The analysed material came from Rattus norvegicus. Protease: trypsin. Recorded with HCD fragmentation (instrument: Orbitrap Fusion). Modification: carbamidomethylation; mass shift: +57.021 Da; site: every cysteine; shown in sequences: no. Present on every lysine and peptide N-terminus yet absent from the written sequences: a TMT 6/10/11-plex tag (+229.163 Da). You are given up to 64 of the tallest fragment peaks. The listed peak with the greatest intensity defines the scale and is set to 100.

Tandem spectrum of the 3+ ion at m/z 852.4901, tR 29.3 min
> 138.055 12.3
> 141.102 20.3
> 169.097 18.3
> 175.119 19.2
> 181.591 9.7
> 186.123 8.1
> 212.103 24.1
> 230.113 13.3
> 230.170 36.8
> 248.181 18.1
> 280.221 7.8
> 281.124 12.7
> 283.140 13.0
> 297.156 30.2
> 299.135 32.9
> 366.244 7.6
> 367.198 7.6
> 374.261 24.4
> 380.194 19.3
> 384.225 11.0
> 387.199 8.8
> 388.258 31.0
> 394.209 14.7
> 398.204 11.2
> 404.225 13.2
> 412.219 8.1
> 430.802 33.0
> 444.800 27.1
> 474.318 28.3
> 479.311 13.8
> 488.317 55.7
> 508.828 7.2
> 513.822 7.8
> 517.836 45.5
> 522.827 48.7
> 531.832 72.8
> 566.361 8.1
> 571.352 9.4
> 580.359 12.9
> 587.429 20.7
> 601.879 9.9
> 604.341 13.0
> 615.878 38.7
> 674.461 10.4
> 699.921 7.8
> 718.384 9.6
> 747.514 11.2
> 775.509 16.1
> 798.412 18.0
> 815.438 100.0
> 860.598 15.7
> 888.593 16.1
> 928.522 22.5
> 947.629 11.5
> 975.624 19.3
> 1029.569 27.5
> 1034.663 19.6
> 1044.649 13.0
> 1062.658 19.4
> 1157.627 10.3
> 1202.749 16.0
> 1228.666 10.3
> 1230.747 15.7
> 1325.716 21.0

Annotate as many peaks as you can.
175.119 -> y1 +R, 404.225 -> y3 +TQ, 604.341 -> y5 +SI, 718.384 -> y6 +N, 815.438 -> y7 +P, 928.522 -> y8 +L, 1029.569 -> y9 +T, 1157.627 -> y10 +Q, 1228.666 -> y11 +A, 1325.716 -> y12 +P, 587.429 -> b1 +K, 674.461 -> b2 +S, 775.509 -> b3 +T, 388.258 -> b3++, 888.593 -> b4 +L, 444.800 -> b4++, 975.624 -> b5 +S, 488.317 -> b5++, 1062.658 -> b6 +S, 531.832 -> b6++, 580.359 -> b7++ +P, 1230.747 -> b8 +A, 615.878 -> b8++, 699.921 -> b10++ +PA, 387.199 -> y3-NH3, 798.412 -> y7-NH3, 479.311 -> b5-H2O++, 1044.649 -> b6-H2O, 522.827 -> b6-H2O++, 571.352 -> b7-H2O++, 747.514 -> a3, 860.598 -> a4, 947.629 -> a5, 1034.663 -> a6, 1202.749 -> a8, 141.102 -> PA-CO internal, 169.097 -> PA internal, 212.103 -> PN internal, 230.113 -> QT internal, 281.124 -> PNS-H2O internal, 297.156 -> PAQ internal, 299.135 -> PNS internal, 398.204 -> PAQT internal, 412.219 -> LPNS internal, 230.170 -> intact tag

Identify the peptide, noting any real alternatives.
KSTLSSPAPAQTLPNSITQR, probability 0.99